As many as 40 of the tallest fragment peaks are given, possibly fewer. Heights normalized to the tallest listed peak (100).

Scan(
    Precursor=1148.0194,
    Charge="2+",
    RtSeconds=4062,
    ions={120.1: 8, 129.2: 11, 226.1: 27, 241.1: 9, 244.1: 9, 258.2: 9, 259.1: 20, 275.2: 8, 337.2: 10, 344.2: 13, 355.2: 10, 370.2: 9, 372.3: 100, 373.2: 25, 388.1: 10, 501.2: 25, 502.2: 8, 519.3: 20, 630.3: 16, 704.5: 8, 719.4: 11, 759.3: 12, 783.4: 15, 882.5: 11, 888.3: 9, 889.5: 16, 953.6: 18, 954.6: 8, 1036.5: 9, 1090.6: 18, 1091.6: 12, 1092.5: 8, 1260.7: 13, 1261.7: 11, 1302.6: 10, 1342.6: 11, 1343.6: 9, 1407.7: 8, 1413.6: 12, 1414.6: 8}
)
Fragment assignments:
  275.2 y2 +QK
  372.3 y3 +P
  519.3 y4 +F
  783.4 y6 +TY
  882.5 y7 +V
  953.6 y8 +A
  1090.6 y9 +H
  1260.7 y11 +GL
  1407.7 y12 +F
  704.5 y12 2+
  259.1 b2 +C(+39.99)D
  501.2 b4 +IE
  630.3 b5 +E
  759.3 b6 +E
  888.3 b7 +E
  1342.6 b11
  1413.6 b12 +A
  129.2 y1-H2O
  258.2 y2-NH3
  355.2 y3-NH3
  241.1 b2-H2O
  344.2 a3
  120.1 immonium F
  373.2 y3 iso1
  502.2 b4 iso1
  954.6 y8 iso1
  1091.6 y9 iso1
  1261.7 y11 iso1
  1343.6 b11 iso1
  1414.6 b12 iso1
Best hit: C(+39.99)DIEEEEFGLHAVTYFPQK
Chance of being right: 0.75
Measured neutral mass: 2294.024 Da

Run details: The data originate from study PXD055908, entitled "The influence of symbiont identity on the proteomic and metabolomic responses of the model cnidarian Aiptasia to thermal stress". Sample from Exaiptasia diaphana. The protease used was trypsin. Instrument and fragmentation method: Orbitrap Fusion Lumos, HCD. Fragment m/z values are accurate only to about 0.5.